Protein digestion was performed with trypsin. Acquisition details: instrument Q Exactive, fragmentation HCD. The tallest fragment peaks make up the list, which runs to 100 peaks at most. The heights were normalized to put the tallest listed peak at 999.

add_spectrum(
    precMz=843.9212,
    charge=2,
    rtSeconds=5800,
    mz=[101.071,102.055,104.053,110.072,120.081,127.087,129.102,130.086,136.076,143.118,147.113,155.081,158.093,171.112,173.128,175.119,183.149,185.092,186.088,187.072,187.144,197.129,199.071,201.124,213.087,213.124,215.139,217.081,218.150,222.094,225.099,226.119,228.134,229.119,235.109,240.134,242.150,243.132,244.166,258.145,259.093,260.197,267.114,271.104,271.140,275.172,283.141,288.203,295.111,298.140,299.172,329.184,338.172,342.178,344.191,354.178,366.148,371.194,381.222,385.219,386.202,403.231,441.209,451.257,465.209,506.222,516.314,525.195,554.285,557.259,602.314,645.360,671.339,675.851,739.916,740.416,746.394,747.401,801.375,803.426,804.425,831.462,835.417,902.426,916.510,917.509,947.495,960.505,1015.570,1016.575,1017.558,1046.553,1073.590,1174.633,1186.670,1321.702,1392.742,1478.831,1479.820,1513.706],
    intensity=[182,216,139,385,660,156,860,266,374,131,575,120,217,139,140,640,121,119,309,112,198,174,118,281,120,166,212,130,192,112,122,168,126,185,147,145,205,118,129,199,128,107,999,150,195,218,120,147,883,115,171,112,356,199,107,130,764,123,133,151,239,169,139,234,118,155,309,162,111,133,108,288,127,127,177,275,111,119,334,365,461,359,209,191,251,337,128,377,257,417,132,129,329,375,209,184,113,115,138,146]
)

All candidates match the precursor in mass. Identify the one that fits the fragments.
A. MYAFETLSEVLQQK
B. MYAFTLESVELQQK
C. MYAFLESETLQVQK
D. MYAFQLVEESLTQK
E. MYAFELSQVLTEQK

Choose B, MYAFTLESVELQQK. Matched b and y ion counts: 10 for A, 13 for B, 7 for C, 8 for D and 7 for E.

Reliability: 99%
Ion assignments: 147.113: y1; 275.172: y2; 403.231: y3; 516.314: y4; 645.360: y5; 831.462: y7; 960.505: y8; 1073.590: y9; 1174.633: y10; 1321.702: y11; 1392.742: y12; 295.111: b2; 366.148: b3; 129.102: y1-H2O; 130.086: y1-NH3; 258.145: y2-NH3; 385.219: y3-H2O; 386.202: y3-NH3; 267.114: a2; 835.417: p-NH3++; 371.194: int. ELQ; 101.071: Imm-Q; 102.055: Imm-E; 104.053: Imm-M; 120.081: Imm-F; 136.076: Imm-Y